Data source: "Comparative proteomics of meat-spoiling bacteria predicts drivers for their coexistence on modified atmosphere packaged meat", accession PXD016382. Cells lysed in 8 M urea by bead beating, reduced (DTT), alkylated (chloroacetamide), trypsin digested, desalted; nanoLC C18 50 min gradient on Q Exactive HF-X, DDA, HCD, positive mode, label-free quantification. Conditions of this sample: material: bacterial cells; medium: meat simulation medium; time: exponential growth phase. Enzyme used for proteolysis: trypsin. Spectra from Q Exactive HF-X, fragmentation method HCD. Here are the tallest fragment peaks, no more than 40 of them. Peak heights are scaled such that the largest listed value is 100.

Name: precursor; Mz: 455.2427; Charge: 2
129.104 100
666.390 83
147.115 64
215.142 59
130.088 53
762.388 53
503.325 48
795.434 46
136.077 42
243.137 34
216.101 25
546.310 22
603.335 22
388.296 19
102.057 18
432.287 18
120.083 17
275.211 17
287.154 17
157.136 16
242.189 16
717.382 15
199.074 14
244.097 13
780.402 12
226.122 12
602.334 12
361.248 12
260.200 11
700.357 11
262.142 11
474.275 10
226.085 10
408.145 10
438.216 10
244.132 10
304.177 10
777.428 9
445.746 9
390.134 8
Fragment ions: 147.12 (y1), 260.20 (y2), 361.25 (y3), 432.29 (y4), 503.33 (y5), 666.39 (y6), 795.43 (y7), 244.10 (b2), 129.10 (y1-18), 130.09 (y1-17), 242.19 (y2-18), 777.43 (y7-18), 226.09 (b2-18), 390.13 (b3-17), 216.10 (a2), 215.14 (internal-TI), 226.12 (internal-AAT-18), 244.13 (internal-AAT), 102.06 (imm E), 136.08 (imm Y)
First choice: NEYAATIK - 0.99
Mods: none | Formula: C40H64N10O14 | Mass error: +11.5 ppm | Explained intensity: 66% | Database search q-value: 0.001 | Order taken from the database: none